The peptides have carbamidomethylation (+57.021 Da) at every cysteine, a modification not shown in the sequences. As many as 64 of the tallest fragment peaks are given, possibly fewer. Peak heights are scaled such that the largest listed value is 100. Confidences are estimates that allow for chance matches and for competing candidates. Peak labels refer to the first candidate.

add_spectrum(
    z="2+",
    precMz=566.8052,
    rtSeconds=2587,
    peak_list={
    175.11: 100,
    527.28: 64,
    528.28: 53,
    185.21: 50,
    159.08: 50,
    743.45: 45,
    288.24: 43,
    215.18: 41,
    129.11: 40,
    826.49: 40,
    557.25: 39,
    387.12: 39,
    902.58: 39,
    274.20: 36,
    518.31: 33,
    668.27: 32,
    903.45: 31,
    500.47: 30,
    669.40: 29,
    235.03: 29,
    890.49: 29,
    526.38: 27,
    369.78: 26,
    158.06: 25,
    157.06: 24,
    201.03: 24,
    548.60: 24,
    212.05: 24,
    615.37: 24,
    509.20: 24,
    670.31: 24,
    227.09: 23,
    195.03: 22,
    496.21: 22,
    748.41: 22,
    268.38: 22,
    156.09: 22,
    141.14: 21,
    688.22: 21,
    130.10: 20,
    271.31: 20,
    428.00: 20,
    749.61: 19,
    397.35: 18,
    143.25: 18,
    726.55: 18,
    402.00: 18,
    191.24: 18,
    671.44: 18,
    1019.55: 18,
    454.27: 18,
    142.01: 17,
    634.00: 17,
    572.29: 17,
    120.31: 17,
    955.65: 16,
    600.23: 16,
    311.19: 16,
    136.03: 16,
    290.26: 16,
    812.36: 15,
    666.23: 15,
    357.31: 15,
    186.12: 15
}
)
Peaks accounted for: y1 at 175.11, y2 at 274.20, y3 at 387.12, y4 at 500.47, y5 at 615.37, y6 at 743.45, y7 at 890.49, y8 at 1019.55, b4 at 518.31, y1-H2O at 157.06, y1-NH3 at 158.06, a2 at 215.18
Possible identities:
* LEM(+15.99)QDILVR (99%)
Elemental formula: C48H85N13O16S
Theoretical neutral mass: 1131.5958 Da
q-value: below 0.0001
Protein: NAD-specific glutamate dehydrogenase (gdh, A0R1C2)
Taxon: Mycolicibacterium smegmatis
Residues the ladder does not order: none

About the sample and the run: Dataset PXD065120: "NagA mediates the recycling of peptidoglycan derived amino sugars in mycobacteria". The sample under study is from Mycolicibacterium smegmatis. Whole-cell proteomics of Mycobacterium smegmatis wild type and a nagA deletion mutant grown in 7H9 medium to mid-exponential phase. The study asks how loss of the GlcNAc-6-P deacetylase NagA changes cell wall related protein abundance. The sample: material: whole cells; medium: Middlebrook 7H9; time: mid-exponential phase (OD600 0.8); genotype: wild type. Protease used: trypsin. The instrument used was Orbitrap Fusion. Low-resolution MS/MS; allow 0.5 m/z on fragment masses.